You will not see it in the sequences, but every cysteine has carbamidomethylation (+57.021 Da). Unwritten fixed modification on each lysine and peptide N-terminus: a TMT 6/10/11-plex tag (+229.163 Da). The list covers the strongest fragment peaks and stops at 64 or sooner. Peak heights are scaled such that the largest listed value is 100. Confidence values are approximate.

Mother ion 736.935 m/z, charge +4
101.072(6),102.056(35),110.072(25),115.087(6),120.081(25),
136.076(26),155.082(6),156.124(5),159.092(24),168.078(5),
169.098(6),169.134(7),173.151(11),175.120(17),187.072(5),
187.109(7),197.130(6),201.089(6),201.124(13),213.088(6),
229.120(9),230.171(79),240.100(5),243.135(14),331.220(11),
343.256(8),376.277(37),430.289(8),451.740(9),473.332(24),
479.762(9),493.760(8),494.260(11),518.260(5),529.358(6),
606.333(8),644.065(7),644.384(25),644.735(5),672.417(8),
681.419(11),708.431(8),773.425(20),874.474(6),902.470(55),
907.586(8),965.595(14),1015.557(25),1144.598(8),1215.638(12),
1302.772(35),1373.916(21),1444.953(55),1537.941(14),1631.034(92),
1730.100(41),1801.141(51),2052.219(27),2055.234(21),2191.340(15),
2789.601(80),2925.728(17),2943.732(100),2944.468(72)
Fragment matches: 376.277 = y1 +K | 473.332 = y2 +P | 1373.916 = y6 | 1444.953 = y7 +A | 1631.034 = y8 +W | 1730.100 = y9 +V | 1801.141 = y10 +A | 965.595 = y11++ +E | 644.065 = y11+++ | 331.220 = b1 +T | 430.289 = b2 +V | 529.358 = b3 +V | 644.384 = b4 +D | 773.425 = b5 +E | 902.470 = b6 +E | 1015.557 = b7 +L | 1144.598 = b8 +E | 1215.638 = b9 +A | 874.474 = a6 | 102.056 = immonium E | 159.092 = immonium W | 230.171 = cleaved tag
Best hit: TVVDEELEAVWAGKKEPK
ID confidence: 99%
Backbone bonds with an ion: 14 of 17; Species: Cupriavidus necator; Observed mass: 2943.711 Da; Residues the ladder does not order: G13-E16

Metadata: The sample originates from Cupriavidus necator H16. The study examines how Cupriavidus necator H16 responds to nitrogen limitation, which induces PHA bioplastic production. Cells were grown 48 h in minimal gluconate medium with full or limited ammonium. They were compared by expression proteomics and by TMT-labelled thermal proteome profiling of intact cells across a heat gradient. Experimental condition: strain: H16; material: cells. For digestion, trypsin was used. Note that the instrument was Q Exactive. These are deconvoluted peaks, so an ion of higher charge, the precursor included, can appear at its 1+ m/z.